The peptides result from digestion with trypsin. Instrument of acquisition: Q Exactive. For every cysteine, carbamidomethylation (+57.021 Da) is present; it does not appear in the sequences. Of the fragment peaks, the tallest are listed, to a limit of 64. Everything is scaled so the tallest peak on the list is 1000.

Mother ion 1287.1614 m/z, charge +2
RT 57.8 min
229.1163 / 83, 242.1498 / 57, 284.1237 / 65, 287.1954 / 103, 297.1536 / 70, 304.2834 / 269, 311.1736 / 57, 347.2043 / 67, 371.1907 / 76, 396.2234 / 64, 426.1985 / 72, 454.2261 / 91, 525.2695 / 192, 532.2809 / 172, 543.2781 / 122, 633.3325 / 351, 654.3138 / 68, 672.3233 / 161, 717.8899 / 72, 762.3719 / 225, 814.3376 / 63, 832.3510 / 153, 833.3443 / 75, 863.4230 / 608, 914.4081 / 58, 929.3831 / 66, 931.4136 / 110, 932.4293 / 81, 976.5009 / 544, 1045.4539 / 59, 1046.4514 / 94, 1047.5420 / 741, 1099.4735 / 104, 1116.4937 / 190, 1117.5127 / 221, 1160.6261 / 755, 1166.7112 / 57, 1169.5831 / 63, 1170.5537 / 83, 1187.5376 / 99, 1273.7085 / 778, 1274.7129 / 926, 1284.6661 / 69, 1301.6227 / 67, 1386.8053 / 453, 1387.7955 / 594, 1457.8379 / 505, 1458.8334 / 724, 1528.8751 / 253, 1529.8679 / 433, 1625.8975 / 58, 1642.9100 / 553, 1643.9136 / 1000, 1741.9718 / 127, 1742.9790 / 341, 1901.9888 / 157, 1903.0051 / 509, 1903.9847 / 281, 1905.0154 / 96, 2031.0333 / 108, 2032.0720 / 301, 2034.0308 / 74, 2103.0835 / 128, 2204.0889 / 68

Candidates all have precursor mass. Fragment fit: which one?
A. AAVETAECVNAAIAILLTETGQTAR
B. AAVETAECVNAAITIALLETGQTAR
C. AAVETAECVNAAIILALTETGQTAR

C; AAVETAECVNAAIILALTETGQTAR. b and y ions matched in the spectrum: 23 for A, 21 for B and 25 for C.

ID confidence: 0.99
Assignments: 347.2043 (y3); 532.2809 (y5); 633.3325 (y6); 762.3719 (y7); 863.4230 (y8); 976.5009 (y9); 1047.5420 (y10); 1160.6261 (y11); 1273.7085 (y12); 1386.8053 (y13); 1457.8379 (y14); 1528.8751 (y15); 1642.9100 (y16); 1741.9718 (y17); 1901.9888 (y18); 2031.0333 (y19); 242.1498 (b3); 371.1907 (b4); 543.2781 (b6); 672.3233 (b7); 832.3510 (b8); 931.4136 (b9); 1045.4539 (b10); 1116.4937 (b11); 1187.5376 (b12); 1625.8975 (y16-NH3); 454.2261 (b5-H2O); 525.2695 (b6-H2O); 654.3138 (b7-H2O); 814.3376 (b8-H2O); 1099.4735 (b11-NH3); 229.1163 (internal VE); 1274.7129 (y12+i); 1458.8334 (y14+i); 1529.8679 (y15+i); 1643.9136 (y16+i)